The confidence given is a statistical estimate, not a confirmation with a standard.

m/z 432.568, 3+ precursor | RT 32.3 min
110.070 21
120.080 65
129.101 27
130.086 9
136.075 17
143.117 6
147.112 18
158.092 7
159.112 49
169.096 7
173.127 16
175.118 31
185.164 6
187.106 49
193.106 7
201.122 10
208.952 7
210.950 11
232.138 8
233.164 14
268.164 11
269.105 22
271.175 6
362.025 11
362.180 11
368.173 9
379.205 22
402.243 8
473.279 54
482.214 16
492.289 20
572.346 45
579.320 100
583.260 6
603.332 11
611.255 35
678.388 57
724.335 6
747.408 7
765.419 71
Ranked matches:
  HMVNELVANLR | very high
PTMs: none
Elemental formula: C55H94N18O16S
Calculated mass: 1294.6816 Da
Matched intensity: 29%
Cleavages seen: 8 of 10
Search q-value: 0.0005
Order not shown by the fragments: H1-M2, N9-L10
Annotation: y4 = 473.279; y5 = 572.346; b5 = 611.255; y1 = 175.118; b2 = 269.105; immonium H = 110.070; b4 = 482.214; b3 = 368.173; y3 = 402.243; y1-NH3 = 158.092; a5 = 583.260; b6 = 724.335; y2-NH3 = 271.175
Likely also present: VSVSIFGR [z=2] - b2 = 187.106; y2 = 232.138; y3 = 379.205; y4 = 492.289; y5 = 579.320; y6 = 678.388; y7 = 765.419

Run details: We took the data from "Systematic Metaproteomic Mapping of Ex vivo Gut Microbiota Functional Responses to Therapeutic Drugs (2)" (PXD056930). Sample details: organism: human gut metagenome; material: feces (ex vivo cultured gut microbiota). The digestion used trypsin. Fragmentation was carried out by HCD, with Orbitrap Exploris 480 as the instrument.